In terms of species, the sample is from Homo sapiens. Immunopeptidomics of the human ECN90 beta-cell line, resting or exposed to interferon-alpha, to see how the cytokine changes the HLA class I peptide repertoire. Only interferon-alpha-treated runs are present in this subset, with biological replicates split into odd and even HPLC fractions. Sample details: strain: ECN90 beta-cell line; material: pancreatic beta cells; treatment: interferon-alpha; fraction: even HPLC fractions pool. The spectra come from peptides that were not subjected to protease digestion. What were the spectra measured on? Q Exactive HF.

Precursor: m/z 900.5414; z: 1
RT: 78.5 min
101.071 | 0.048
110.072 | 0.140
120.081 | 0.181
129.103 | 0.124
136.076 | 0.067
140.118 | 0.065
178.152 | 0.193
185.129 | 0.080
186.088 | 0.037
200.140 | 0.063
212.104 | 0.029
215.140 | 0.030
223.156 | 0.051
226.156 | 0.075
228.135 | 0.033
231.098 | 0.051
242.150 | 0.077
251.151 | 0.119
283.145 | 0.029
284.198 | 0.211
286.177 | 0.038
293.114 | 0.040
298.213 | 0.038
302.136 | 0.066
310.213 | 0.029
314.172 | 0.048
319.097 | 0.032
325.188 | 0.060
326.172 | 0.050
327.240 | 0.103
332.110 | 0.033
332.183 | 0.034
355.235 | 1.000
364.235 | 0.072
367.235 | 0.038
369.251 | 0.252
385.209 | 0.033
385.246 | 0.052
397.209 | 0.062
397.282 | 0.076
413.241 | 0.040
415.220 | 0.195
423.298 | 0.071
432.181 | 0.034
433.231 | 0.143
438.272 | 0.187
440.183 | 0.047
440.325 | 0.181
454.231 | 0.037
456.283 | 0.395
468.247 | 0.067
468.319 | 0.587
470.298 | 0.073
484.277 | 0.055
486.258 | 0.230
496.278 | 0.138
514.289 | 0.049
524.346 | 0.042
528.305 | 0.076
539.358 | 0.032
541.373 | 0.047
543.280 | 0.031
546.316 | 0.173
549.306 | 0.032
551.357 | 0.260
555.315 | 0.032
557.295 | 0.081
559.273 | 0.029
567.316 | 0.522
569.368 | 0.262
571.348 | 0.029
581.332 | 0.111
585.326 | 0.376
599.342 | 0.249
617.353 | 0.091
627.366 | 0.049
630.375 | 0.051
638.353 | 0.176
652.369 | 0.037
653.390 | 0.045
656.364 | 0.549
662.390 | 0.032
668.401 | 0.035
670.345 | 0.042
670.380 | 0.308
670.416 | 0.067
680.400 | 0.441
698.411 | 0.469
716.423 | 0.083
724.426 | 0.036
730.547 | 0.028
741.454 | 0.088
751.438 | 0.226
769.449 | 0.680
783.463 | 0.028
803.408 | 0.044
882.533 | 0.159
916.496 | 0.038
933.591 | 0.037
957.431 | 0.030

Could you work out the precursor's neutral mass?
Mass (neutral) 899.534 Da, computed as (m/z − 1.00728) × 1.

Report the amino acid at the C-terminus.
L/I = leucine or isoleucine.

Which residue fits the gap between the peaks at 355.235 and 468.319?
A residue mass of 113.084, that of leucine or isoleucine (L/I), matches the observed gap of 113.084.

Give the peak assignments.
332.183 -> y3, 433.231 -> y4, 546.316 -> y5, 617.353 -> y6, 716.423 -> y7, 185.129 -> b2, 284.198 -> b3, 355.235 -> b4, 468.319 -> b5, 569.368 -> b6, 698.411 -> b7, 769.449 -> b8, 314.172 -> y3-18, 415.220 -> y4-18, 528.305 -> y5-18, 599.342 -> y6-18, 551.357 -> b6-18, 680.400 -> b7-18, 751.438 -> b8-18, 327.240 -> a4, 440.325 -> a5, 541.373 -> a6, 670.416 -> a7, 741.454 -> a8, 882.533 -> prec-18, 215.140 -> IT internal, 231.098 -> TE internal, 242.150 -> AVA internal, 286.177 -> AIT internal, 302.136 -> TEA internal, 385.246 -> VAIT internal

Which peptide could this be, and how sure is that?
IAVAITEAL
Conf.: very strong
Could also be: none close

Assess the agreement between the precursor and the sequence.
The mass error is +1.5 ppm, as the calculated m/z is 900.5401.

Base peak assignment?
m/z 355.235 corresponds to b4, i.e. the first 4 residues (IAVA), charge 1+.

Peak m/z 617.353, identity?
The ion y6 accounts for m/z 617.353: the last 6 residues (AITEAL), charge 1+.